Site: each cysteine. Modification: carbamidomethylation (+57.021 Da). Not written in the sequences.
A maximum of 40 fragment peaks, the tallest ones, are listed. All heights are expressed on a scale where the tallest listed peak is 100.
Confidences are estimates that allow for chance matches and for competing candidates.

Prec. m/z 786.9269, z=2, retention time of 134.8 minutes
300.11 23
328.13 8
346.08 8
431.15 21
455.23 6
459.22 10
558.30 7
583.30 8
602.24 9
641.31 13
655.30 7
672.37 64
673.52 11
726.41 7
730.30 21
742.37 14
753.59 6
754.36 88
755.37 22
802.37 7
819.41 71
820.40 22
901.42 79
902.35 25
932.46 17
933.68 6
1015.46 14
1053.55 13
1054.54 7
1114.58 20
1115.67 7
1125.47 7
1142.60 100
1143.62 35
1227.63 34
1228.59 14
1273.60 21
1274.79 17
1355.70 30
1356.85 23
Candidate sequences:
1) DAIMPLLFNVLQQA - 99%
PTMs: none
Chemical formula: C72H117N17O20S
Mass error: +0.7 ppm
Bond coverage: 9 of 13
Annotation: 300.11 = b3, 328.13 = y3-H2O, 346.08 = y3, 431.15 = b4, 459.22 = y4, 558.30 = y5, 641.31 = b6, 655.30 = y6-NH3, 672.37 = y6, 673.52 = y6 isotope, 726.41 = a7, 754.36 = b7, 755.37 = b7 isotope, 802.37 = y7-NH3, 819.41 = y7, 820.40 = y7 isotope, 901.42 = b8, 902.35 = b8 isotope, 932.46 = y8, 1015.46 = b9, 1114.58 = b10, 1115.67 = b10 isotope, 1125.47 = y10-NH3, 1142.60 = y10, 1143.62 = y10 isotope, 1227.63 = b11, 1228.59 = b11 isotope, 1273.60 = y11, 1274.79 = y11 isotope, 1355.70 = b12, 1356.85 = b12 isotope

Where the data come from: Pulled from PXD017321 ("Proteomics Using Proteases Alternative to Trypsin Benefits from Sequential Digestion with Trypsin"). Taxon: Schizosaccharomyces pombe OY26. Recorded for this sample: strain: oy26; material: whole cell lysate; extract: in-gel digest with AspN. Peptides were generated by digestion with Asp-N. Fragmentation by CID; spectra measured on LTQ Orbitrap Elite. Fragments were measured at unit resolution, so match them within 0.5 m/z.